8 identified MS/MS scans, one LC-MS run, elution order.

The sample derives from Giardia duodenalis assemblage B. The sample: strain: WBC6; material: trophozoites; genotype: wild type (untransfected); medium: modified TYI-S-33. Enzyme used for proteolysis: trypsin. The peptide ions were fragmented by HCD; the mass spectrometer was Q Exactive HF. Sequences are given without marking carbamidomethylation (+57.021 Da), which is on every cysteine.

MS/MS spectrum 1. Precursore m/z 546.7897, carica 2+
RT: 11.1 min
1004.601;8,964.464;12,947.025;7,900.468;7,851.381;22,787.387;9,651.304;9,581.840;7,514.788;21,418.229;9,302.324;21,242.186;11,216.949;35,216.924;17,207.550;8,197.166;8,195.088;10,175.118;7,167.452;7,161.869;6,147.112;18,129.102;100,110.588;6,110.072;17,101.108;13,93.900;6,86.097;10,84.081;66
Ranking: {"KLAEDM[Oxidation]NKK": "99%"}
Calculated mass: 1091.5645 Da
Share of listed intensity explained: 49%
Bond coverage: 4 of 8
Protein's organism: Giardia duodenalis
Observed mass: 1091.565 Da
Identified fragments:
mz,ion
147.112,y1 +K
651.304,y5
851.381,y7 +AE
964.464,y8 +L
242.186,b2 +KL
129.102,y1-18
787.387,y7-64
900.468,y8-64
101.108,a1
514.788,parent-64^2
86.097,L/I immonium

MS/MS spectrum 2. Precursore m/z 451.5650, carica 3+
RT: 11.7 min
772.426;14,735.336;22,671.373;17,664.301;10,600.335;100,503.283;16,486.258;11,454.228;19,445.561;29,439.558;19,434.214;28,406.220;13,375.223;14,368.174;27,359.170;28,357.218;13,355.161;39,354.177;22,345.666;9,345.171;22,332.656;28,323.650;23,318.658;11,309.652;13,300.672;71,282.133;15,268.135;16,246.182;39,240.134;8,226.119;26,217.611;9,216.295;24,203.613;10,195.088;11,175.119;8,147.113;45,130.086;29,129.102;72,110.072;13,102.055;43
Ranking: {"EKGHETAPQEVK": "99%"}
Calculated mass: 1351.6732 Da
Share of listed intensity explained: 78%
Bond coverage: 7 of 11
Protein's organism: Giardia duodenalis
Observed mass: 1351.673 Da
Identified fragments:
mz,ion
147.113,y1 +K
246.182,y2 +V
375.223,y3 +E
503.283,y4 +Q
600.335,y5 +P
300.672,y5^2
671.373,y6 +A
772.426,y7 +T
129.102,y1-18
130.086,y1-17
357.218,y3-18
486.258,y4-17
240.134,b2-18
434.214,b4-18
217.611,b4-18^2
282.133,b5-18^2
664.301,b6-18
332.656,b6-18^2
735.336,b7-18
368.174,b7-18^2
102.055,a1
445.561,parent-18^3
195.088,int(GH)
226.119,int(PQ)
355.161,int(PQE)
454.228,int(PQEV)
110.072,H immonium

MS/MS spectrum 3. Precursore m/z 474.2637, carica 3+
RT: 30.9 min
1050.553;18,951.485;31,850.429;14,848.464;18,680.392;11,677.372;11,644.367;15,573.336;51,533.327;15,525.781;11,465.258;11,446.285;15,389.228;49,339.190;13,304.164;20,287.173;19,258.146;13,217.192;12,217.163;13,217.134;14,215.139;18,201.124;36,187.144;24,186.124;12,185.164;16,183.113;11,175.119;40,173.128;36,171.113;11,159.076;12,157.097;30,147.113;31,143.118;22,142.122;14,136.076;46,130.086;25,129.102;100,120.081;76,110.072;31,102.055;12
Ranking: {"LTGVVTDMDLTKK": "90%"}
Calculated mass: 1419.7643 Da
Share of listed intensity explained: 28%
Bond coverage: 5 of 12
Observed mass: 1419.769 Da
Identified fragments:
mz,ion
147.113,y1 +K
850.429,y7
951.485,y8 +T
1050.553,y9 +V
525.781,y9^2
215.139,b2 +LT
129.102,y1-18
130.086,y1-17
187.144,a2

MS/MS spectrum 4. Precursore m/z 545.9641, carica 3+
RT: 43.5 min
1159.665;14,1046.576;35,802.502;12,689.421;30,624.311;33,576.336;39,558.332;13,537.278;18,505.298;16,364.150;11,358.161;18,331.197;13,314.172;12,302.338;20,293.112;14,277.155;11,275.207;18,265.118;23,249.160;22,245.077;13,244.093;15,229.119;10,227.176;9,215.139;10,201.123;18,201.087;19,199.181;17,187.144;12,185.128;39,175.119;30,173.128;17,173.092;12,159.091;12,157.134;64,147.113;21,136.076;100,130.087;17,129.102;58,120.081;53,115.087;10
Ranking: {"LAEYLDELIATEKK": "99%"}
Calculated mass: 1634.8767 Da
Share of listed intensity explained: 74%
Bond coverage: 10 of 13
Observed mass: 1634.870 Da
Identified fragments:
mz,ion
147.113,y1 +K
275.207,y2 +K
505.298,y4 +TE
576.336,y5 +A
689.421,y6 +I
802.502,y7 +L
1046.576,y9 +DE
1159.665,y10 +L
185.128,b2 +LA
314.172,b3 +E
129.102,y1-18
130.087,y1-17
558.332,y5-18
157.134,a2
173.092,int(AT)
199.181,int(LI-28)
201.087,int(AE)
201.123,int(LD-28)
227.176,int(LI)
229.119,int(LD)
245.077,int(DE)
249.160,int(YL-28)
265.118,int(EY-28)
277.155,int(YL)
293.112,int(EY)
358.161,int(LDE)
364.150,int(AEY)
136.076,Y immonium

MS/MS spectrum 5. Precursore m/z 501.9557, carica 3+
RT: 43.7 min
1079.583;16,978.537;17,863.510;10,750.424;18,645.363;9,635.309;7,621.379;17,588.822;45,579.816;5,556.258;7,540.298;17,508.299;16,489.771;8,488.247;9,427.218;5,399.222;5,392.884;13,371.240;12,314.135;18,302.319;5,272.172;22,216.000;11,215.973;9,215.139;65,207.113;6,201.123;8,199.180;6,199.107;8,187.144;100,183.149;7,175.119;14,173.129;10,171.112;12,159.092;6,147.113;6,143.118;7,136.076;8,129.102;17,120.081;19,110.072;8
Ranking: {"TLLPTDIELHVPR": "99%"}
Calculated mass: 1502.8457 Da
Share of listed intensity explained: 76%
Bond coverage: 11 of 12
Observed mass: 1502.845 Da
Identified fragments:
mz,ion
175.119,y1 +R
272.172,y2 +P
371.240,y3 +V
508.299,y4 +H
621.379,y5 +L
750.424,y6 +E
863.510,y7 +I
978.537,y8 +D
489.771,y8^2
1079.583,y9 +T
540.298,y9^2
588.822,y10^2 +P
392.884,y10^3
645.363,y11^2 +L
215.139,b2 +TL
579.816,y10-18^2
187.144,a2
171.112,int(PT-28)
199.107,int(PT)
314.135,int(PTD)
427.218,int(LPTD)
556.258,int(PTDIE)
110.072,H immonium

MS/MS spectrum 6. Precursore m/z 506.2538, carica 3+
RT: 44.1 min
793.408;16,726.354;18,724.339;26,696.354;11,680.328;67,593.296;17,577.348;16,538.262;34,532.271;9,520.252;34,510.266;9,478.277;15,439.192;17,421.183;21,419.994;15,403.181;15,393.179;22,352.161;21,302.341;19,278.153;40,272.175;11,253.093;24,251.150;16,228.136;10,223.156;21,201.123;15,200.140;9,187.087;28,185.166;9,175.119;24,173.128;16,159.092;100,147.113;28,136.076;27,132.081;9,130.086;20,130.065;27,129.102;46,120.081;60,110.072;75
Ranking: {"HDVSVWLSSIDMK": "99%"}
Calculated mass: 1515.7392 Da
Share of listed intensity explained: 65%
Bond coverage: 10 of 12
Protein's organism: Giardia duodenalis
Observed mass: 1515.740 Da
Identified fragments:
mz,ion
147.113,y1 +K
278.153,y2 +M
393.179,y3 +D
593.296,y5 +SI
680.328,y6 +S
793.408,y7 +L
253.093,b2 +HD
352.161,b3 +V
439.192,b4 +S
538.262,b5 +V
724.339,b6 +W
129.102,y1-18
130.086,y1-17
421.183,b4-18
520.252,b5-18
510.266,a5
173.128,int(LS-28)
201.123,int(LS)
403.181,int(SSID)
110.072,H immonium
159.092,W immonium

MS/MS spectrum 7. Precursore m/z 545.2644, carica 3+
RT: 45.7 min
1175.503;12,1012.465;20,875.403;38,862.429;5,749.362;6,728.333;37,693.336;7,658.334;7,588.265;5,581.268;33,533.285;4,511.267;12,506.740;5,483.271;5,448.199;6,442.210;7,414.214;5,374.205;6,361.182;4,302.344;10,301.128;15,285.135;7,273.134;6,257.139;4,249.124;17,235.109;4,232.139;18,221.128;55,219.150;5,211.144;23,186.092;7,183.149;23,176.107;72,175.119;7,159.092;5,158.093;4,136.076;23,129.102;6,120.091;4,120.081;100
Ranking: {"FTPLYHFFGYEGR": "99%"}
Calculated mass: 1632.7725 Da
Share of listed intensity explained: 76%
Bond coverage: 9 of 12
Protein's organism: Giardia duodenalis
Observed mass: 1632.771 Da
Identified fragments:
mz,ion
175.119,y1 +R
232.139,y2 +G
361.182,y3 +E
581.268,y5 +GY
728.333,y6 +F
875.403,y7 +F
1012.465,y8 +H
506.740,y8^2
588.265,y9^2 +Y
693.336,y11^2 +PL
249.124,b2 +FT
158.093,y1-17
221.128,a2
183.149,int(PL-28)
211.144,int(PL)
257.139,int(HF-28)
273.134,int(YH-28)
285.135,int(HF)
301.128,int(YH)
374.205,int(PLY)
414.214,int(LYH)
448.199,int(YHF)
511.267,int(PLYH)
658.334,int(PLYHF)
120.081,F immonium
136.076,Y immonium

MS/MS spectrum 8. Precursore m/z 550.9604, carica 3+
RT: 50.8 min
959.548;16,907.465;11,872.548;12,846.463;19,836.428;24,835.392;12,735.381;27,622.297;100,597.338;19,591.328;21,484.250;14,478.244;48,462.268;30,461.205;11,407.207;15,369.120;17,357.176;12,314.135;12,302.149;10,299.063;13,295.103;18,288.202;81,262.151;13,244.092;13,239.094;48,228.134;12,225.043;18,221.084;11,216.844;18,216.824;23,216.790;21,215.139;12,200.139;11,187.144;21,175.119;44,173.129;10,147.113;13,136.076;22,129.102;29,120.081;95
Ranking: {"IGNQALFATICSLSR": "99%"}
Calculated mass: 1649.8559 Da
Share of listed intensity explained: 39%
Bond coverage: 9 of 14
Observed mass: 1649.859 Da
Identified fragments:
mz,ion
175.119,y1 +R
262.151,y2 +S
462.268,y4 +SL
622.297,y5 +C
735.381,y6 +I
836.428,y7 +T
907.465,y8 +A
484.250,b5
597.338,b6 +L
120.081,F immonium